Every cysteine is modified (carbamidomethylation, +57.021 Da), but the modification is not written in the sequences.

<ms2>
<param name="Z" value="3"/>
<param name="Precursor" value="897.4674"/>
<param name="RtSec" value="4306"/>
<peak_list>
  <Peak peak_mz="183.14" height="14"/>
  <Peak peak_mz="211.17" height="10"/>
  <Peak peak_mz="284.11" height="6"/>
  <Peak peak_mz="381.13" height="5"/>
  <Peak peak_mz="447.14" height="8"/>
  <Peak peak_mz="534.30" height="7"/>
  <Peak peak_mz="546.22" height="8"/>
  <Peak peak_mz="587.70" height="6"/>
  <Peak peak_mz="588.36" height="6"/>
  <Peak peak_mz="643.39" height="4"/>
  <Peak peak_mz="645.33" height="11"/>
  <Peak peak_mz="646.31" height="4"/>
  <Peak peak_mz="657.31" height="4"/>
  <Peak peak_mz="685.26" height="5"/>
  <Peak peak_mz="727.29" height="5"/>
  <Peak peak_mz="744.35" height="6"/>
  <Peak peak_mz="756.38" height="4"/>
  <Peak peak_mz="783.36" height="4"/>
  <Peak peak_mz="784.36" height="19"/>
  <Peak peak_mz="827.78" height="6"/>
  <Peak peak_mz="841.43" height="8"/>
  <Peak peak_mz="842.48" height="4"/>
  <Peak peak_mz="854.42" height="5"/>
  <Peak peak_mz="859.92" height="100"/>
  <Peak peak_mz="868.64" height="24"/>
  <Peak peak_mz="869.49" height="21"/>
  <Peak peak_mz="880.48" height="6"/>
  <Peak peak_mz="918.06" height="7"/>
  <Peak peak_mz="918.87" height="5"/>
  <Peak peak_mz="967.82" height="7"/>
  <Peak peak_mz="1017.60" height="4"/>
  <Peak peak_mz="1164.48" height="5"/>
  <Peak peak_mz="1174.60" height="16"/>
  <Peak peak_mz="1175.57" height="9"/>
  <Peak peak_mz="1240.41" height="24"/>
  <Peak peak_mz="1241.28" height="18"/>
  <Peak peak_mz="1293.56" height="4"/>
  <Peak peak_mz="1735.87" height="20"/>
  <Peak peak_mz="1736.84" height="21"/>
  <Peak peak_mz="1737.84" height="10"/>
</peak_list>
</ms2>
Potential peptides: {"LPPGEYVVVPSTFEPNKEGDFVLR picked at isotope +1": 0.85}
PTMs: none
Theoretical neutral mass: 2688.3799 Da
Explained intensity: 40%
Bond coverage: 7 of 23
Protein match: Calpain-1 catalytic subunit (CAPN1, P07384)
Residues: 489-512
Protein's organism: Homo sapiens
Precursor neutral mass: 2689.380 Da (M+1 peak)
Annotated peaks: 1240.41 [y22^2] | 868.64 [y15^2] | 1736.84 [y15+i] | 1735.87 [y15] | 1174.60 [y10] | 183.14 [a2] | 645.33 [y17^3] | 211.17 [b2] | 1175.57 [y10+i] | 918.06 [y16^2] | 534.30 [y4] | 967.82 [y17^2] | 587.70 [y10^2] | 756.38 [b7] | 657.31 [b6]

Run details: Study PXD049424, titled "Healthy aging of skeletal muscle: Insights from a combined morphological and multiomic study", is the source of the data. The sample is from Homo sapiens. Sample details: material: skeletal muscle biopsy; clinical group: healthy (no neuromuscular disorder); extract: whole tissue protein lysate, tryptic digest. The protease used was trypsin. Instrument: Orbitrap Fusion Lumos; fragmentation: HCD. Low-resolution MS/MS; allow 0.5 m/z on fragment masses.